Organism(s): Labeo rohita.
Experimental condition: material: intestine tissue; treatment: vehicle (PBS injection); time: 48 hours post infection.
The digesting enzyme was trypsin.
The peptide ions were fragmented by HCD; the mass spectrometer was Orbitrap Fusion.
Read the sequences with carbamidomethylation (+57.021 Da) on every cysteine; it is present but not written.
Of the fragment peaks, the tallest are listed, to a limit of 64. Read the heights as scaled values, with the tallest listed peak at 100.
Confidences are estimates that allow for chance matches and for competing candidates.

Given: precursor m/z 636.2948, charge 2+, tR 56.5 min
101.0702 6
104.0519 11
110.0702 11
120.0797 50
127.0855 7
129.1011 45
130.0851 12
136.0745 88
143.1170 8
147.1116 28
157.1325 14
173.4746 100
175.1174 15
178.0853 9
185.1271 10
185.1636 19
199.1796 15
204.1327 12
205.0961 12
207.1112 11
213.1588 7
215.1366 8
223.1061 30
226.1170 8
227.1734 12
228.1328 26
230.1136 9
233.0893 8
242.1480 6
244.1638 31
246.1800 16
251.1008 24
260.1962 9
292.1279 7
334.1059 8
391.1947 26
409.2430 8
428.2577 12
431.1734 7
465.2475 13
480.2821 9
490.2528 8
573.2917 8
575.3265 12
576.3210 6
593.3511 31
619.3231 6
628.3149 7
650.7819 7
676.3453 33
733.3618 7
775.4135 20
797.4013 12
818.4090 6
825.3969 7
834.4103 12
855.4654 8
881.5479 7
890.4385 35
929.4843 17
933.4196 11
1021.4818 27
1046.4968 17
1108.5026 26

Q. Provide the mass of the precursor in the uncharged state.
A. Result 1270.575 Da; calc: (m/z − 1.00728) × 2.

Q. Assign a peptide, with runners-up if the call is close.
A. YSMDVSVDEVK - 99%

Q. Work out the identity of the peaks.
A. 104.0519: imm. M; 129.1011: y1-H2O; 130.0851: y1-NH3; 136.0745: imm. Y; 147.1116: y1; 223.1061: a2; 233.0893: b2-H2O; 246.1800: y2; 251.1008: b2; 334.1059: internal SMD; 431.1734: internal SVDE; 676.3453: y6; 775.4135: y7; 890.4385: y8; 1021.4818: y9; 1108.5026: y10

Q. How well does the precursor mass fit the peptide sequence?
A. Theory gives m/z 636.2948; the error is then -0.1 ppm.

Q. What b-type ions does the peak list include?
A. b2.

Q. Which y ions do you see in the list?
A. y1, y2, y6, y7, y8, y9 and y10.